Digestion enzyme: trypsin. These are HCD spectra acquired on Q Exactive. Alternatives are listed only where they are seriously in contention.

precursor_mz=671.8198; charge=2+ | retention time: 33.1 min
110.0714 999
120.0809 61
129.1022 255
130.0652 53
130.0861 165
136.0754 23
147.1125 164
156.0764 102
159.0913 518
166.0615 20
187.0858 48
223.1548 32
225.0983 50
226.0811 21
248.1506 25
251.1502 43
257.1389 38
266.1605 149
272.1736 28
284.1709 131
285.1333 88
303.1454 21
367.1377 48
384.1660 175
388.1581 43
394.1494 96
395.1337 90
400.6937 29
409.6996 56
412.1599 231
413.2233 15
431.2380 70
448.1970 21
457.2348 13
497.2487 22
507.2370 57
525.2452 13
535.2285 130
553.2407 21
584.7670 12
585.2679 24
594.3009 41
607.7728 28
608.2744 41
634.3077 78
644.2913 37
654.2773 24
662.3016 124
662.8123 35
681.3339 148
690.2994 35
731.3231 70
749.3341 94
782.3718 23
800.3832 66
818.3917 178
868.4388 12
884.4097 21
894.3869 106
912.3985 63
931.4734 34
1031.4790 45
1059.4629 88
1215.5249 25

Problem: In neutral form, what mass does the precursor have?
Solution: Neutral mass = 2 × (m/z − 1.00728) = 1341.625 Da.

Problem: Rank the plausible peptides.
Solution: (-17.03)-QNWLHSYFHK (confidence 0.99)

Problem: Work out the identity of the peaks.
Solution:
110.0714: immonium H
120.0809: immonium F
129.1022: y1-H2O
130.0861: y1-NH3
136.0754: immonium Y
147.1125: y1
159.0913: immonium W
223.1548: internal LH-CO
225.0983: internal HS
226.0811: b2
251.1502: internal LH
257.1389: internal FH-CO
266.1605: y2-H2O
284.1709: y2
285.1333: internal FH
384.1660: a3
388.1581: internal HSY
394.1494: b3-H2O
395.1337: b3-NH3
400.6937: y6-H2O^2
409.6996: y6^2
412.1599: b3
431.2380: y3
448.1970: internal YFH
457.2348: y7-H2O^2
497.2487: a4
507.2370: b4-H2O
525.2452: b4
535.2285: internal HSYF
594.3009: y4
634.3077: a5
644.2913: b5-H2O
662.3016: b5
662.8123: precursor-H2O^2
681.3339: y5
731.3231: b6-H2O
749.3341: b6
800.3832: y6-H2O
818.3917: y6
894.3869: b7-H2O
912.3985: b7
931.4734: y7
1059.4629: b8